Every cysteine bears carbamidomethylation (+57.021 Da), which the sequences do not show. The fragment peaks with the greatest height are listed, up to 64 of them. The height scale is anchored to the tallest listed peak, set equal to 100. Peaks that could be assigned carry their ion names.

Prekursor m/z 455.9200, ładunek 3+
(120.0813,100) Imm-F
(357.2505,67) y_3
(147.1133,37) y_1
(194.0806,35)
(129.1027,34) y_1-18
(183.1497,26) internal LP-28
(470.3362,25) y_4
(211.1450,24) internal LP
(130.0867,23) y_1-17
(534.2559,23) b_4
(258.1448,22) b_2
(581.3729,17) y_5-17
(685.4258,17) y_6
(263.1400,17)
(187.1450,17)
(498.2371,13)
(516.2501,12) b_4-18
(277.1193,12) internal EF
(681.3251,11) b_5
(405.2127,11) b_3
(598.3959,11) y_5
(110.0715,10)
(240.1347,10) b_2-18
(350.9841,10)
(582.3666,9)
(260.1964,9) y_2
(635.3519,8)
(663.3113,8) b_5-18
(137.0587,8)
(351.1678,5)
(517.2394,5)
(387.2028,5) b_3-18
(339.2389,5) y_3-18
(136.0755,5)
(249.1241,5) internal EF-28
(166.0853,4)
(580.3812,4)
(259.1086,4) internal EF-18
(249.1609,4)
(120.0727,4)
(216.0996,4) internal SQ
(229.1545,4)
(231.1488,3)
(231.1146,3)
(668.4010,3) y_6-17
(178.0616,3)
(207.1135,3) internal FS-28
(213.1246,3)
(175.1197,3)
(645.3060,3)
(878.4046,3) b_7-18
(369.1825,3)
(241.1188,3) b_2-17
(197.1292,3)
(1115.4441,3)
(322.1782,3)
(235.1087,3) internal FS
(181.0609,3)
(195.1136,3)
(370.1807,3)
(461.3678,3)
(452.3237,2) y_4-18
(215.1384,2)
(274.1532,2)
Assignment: KEFEFSQLPLK
Estimated confidence: 0.99
Modifications: none
Formula: C65H100N14O18
Theoretical neutral mass: 1364.7340 Da
Intensity explained: 72%
Bonds covered: 9 of 10
Protein match: Signal recognition particle receptor subunit beta (SRPRB, Q9Y5M8)
Residues: 230-240

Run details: Derived from Homo sapiens. The data were collected using HCD fragmentation.